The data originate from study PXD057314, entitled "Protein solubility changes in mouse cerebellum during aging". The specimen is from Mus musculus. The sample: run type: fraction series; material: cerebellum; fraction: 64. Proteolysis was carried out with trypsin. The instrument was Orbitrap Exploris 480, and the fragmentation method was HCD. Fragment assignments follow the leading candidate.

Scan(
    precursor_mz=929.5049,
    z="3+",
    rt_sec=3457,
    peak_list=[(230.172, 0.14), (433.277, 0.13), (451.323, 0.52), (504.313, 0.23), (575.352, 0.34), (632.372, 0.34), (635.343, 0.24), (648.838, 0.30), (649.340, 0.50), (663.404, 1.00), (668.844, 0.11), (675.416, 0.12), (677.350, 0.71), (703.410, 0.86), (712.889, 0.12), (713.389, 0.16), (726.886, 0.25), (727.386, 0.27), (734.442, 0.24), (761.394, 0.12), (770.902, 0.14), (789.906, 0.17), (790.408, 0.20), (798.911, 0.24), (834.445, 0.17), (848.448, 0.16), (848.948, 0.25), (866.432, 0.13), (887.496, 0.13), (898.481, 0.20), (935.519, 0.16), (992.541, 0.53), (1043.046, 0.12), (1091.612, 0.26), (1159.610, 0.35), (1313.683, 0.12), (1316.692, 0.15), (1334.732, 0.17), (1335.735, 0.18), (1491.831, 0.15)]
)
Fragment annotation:
| m/z | ion |
|---|---|
| 451.323 | y(1) |
| 663.404 | y(3) |
| 734.442 | y(4) |
| 935.519 | y(7) |
| 992.541 | y(8) |
| 1091.612 | y(9) |
| 1334.732 | y(12) |
| 433.277 | b(2) |
| 504.313 | b(3) |
| 575.352 | b(4) |
| 632.372 | b(5) |
| 703.410 | b(6) |
| 887.496 | b(8) |
| 1159.610 | b(12) |
| 648.838 | b(13)++ |
| 677.350 | b(14)++ |
| 726.886 | b(15)++ |
| 798.911 | b(17)++ |
| 848.448 | b(18)++ |
| 761.394 | b(16)-H2O++ |
| 789.906 | b(17)-H2O++ |
| 675.416 | a(6) |
| 727.386 | b(15)++ isotope |
| 790.408 | b(17)-H2O++ isotope |
| 848.948 | b(18)++ isotope |
| 1335.735 | y(12) isotope |
Top candidate: [TMTpro]-GAAAGAPSGSGAHGVSGVVGGGSAPDK[TMTpro], high
Modified residues: a TMTpro tag on the N-terminus and a TMTpro tag on K27
Formula: C105[13C]14H194N32[15N]4O40
Theoretical neutral mass: 2785.4604 Da
Intensity explained: 77%
Bonds covered: 17 of 26
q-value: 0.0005
Neutral mass: 2785.493 Da